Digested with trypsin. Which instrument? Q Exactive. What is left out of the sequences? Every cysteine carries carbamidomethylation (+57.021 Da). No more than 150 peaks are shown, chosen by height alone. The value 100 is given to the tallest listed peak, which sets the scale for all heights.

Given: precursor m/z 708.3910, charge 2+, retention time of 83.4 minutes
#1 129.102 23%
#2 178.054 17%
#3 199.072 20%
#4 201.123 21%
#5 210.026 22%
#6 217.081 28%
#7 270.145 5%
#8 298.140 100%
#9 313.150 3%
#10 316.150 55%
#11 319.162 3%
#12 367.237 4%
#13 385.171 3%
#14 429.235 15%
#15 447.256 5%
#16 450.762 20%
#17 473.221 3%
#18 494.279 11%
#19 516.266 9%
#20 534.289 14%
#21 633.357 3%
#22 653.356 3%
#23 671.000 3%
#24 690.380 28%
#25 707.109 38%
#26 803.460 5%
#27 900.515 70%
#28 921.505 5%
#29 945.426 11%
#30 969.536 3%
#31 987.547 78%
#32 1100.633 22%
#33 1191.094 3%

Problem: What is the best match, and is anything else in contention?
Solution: DTVISPIGVSQATK (confidence 99%)

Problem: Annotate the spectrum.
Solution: 447.256 y4+, 534.289 y5+, 633.357 y6+, 690.380 y7+, 803.460 y8+, 900.515 y9+, 450.762 y9++, 987.547 y10+, 494.279 y10++, 1100.633 y11+, 217.081 b2+, 316.150 b3+, 429.235 b4+, 516.266 b5+, 129.102 y1-H2O+, 199.072 b2-H2O+, 298.140 b3-H2O+, 201.123 internal TV, 367.237 internal PIGV